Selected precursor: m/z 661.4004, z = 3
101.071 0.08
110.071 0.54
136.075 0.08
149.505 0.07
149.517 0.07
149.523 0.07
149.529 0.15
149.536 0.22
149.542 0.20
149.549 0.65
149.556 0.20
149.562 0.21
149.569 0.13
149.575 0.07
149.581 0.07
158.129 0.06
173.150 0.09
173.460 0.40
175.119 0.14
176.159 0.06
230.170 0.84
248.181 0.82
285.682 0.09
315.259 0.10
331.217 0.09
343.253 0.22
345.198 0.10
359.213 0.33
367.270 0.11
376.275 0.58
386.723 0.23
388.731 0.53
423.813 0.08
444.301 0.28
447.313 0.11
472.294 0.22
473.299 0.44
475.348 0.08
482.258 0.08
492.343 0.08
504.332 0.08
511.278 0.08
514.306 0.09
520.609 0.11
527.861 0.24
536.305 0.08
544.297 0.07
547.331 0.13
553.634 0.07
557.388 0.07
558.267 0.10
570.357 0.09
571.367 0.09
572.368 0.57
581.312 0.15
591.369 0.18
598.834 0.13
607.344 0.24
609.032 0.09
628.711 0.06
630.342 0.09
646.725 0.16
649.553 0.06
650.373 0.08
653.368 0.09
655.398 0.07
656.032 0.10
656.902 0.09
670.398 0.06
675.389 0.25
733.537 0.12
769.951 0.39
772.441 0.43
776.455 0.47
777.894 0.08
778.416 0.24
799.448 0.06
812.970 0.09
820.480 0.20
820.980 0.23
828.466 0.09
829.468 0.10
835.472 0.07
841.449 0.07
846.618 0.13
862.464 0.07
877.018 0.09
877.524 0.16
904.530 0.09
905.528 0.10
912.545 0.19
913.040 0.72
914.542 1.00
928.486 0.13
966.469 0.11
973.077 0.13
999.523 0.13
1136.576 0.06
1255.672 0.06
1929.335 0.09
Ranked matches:
- [+229.1629]-LTPEEEAHLK[+229.1629]K[+229.1629] - very high
Modified residues: a TMT 6/10/11-plex tag on the N-terminus, a TMT 6/10/11-plex tag on K10 and a TMT 6/10/11-plex tag on K11 | Precursor mass error: -1.2 ppm | Explained intensity: 25% | Cleavages seen: 9 of 10 | Protein's organism: Homo sapiens | Order not fixed by the main ion series: P3-E4
Matched peaks: [(230.170, "tag ion"), (376.275, "y1"), (110.071, "H immonium"), (769.951, "y9++"), (444.301, "b2"), (527.861, "y5++"), (820.980, "y10++ isotope"), (343.253, "b1"), (820.480, "y10++"), (928.486, "b6"), (846.618, "y3"), (999.523, "b7"), (733.537, "y2"), (367.270, "y2++"), (315.259, "a1"), (656.902, "y7++"), (423.813, "y3++"), (492.343, "y4++"), (655.398, "precursor-H2O+++"), (1136.576, "b8"), (799.448, "b5"), (670.398, "b4")]

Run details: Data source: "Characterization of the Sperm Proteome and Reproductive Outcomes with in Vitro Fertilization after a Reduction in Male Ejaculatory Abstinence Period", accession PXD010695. The material is from Homo sapiens. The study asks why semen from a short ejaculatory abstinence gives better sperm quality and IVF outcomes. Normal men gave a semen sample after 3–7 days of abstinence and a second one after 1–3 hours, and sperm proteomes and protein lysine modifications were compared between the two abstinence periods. Experimental condition: material: sperm from semen; clinical group: normal. The protease here was trypsin. Fragmentation by HCD; spectra measured on Orbitrap Fusion.